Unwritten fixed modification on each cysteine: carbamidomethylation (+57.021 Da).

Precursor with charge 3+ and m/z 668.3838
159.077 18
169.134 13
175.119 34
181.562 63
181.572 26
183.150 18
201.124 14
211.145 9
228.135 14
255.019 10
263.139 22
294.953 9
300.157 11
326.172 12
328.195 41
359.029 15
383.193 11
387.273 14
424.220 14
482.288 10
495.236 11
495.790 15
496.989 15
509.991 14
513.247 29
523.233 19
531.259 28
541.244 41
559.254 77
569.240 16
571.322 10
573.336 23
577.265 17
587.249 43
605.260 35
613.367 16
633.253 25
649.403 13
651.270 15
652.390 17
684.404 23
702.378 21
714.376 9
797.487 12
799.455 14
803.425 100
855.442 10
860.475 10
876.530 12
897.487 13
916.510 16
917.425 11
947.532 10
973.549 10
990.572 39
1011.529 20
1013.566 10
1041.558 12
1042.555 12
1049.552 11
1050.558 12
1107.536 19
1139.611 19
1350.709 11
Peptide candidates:
1. LLTHLAINNPITEADVLR, probability 99%
Modified residues: none
Elemental formula: C89H151N25O27
Precursor mass error: +4.2 ppm
Cleavages seen: 9 of 17
Protein match: tRNA wybutosine-synthesizing protein 2 (TRM12, Q04235)
Protein positions: 181-198
Precursor neutral mass: 2002.130 Da
Peak assignments: 175.119 y1, 387.273 y3, 495.790 b9^2, 573.336 y5, 649.403 b6, 702.378 y6, 803.425 y7, 876.530 b8, 916.510 y8, 973.549 b9-NH3, 990.572 b9, 1013.566 y9

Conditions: The biological source of the sample is Saccharomyces cerevisiae. Conditions of this sample: material: cells; medium: medium lacking leucine and uracil. Digest: trypsin. The spectra come from Orbitrap Eclipse, and fragmentation was by HCD.